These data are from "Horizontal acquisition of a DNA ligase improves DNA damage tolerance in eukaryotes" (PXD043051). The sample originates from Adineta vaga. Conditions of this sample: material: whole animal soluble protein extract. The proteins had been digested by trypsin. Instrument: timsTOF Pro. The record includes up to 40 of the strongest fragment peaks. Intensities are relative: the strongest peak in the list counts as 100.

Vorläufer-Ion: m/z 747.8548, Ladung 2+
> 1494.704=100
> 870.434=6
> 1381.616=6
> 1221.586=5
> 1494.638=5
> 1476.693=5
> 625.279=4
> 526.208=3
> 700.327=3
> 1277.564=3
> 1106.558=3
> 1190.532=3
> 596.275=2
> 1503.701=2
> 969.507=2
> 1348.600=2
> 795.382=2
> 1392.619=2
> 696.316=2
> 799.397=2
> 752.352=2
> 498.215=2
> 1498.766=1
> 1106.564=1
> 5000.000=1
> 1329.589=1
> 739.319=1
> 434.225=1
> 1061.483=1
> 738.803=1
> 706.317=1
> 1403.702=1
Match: IC[Carbamidomethyl]DHVAVHEESAK (confident)
Monoisotopic mass: 1493.6933 Da | Share of listed intensity explained: 84% | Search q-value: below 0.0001 | Neutral mass: 1493.695 Da | Order not shown by the fragments: H8-E9
What each peak is:
> 1494.704=100 [precursor]
> 870.434=6 [y8]
> 1381.616=6 [y12]
> 1221.586=5 [y11]
> 1494.638=5 [?]
> 1476.693=5 [?]
> 625.279=4 [b5]
> 526.208=3 [b4]
> 700.327=3 [y6]
> 1277.564=3 [b11]
> 1106.558=3 [y10]
> 1190.532=3 [b10]
> 596.275=2 [?]
> 1503.701=2 [?]
> 969.507=2 [y9]
> 1348.600=2 [b12]
> 795.382=2 [b7]
> 1392.619=2 [?]
> 696.316=2 [b6]
> 799.397=2 [y7]
> 752.352=2 [?]
> 498.215=2 [a4]
> 1498.766=1 [?]
> 1106.564=1 [?]
> 5000.000=1 [?]
> 1329.589=1 [?]
> 739.319=1 [?]
> 434.225=1 [y4]
> 1061.483=1 [b9]
> 738.803=1 [?]
> 706.317=1 [?]
> 1403.702=1 [?]